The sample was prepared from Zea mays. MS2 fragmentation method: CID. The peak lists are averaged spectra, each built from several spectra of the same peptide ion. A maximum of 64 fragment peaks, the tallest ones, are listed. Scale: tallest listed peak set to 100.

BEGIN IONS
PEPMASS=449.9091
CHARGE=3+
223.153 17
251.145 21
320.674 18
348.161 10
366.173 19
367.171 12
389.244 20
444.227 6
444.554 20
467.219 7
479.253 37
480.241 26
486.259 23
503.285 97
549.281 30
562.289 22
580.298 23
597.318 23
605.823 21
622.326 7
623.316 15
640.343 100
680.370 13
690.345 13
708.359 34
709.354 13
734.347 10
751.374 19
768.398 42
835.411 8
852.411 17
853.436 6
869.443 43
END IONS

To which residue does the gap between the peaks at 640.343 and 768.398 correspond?
The two peaks differ by 128.055; this matches glutamine (Q), residue mass 128.059.

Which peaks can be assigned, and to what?
389.244 = y3; 503.285 = y4; 640.343 = y5; 320.674 = y5++; 768.398 = y6; 869.443 = y7; 549.281 = y9++; 605.823 = y10++; 251.145 = b2; 366.173 = b3; 479.253 = b4; 580.298 = b5; 708.359 = b6; 486.259 = y4-NH3; 622.326 = y5-H2O; 623.316 = y5-NH3; 751.374 = y6-NH3; 852.411 = y7-NH3; 348.161 = b3-H2O; 562.289 = b5-H2O; 690.345 = b6-H2O; 223.153 = a2; 680.370 = a6; 444.227 = prec-NH3+++; 367.171 = internal-TQH; 709.354 = b6 isotope

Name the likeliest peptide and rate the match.
HIDITQHNTLR - 0.99

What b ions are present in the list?
b2, b3, b4, b5 and b6.

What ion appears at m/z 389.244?
For m/z 389.244, the assignment is y3: the last 3 residues (TLR), charge 1+.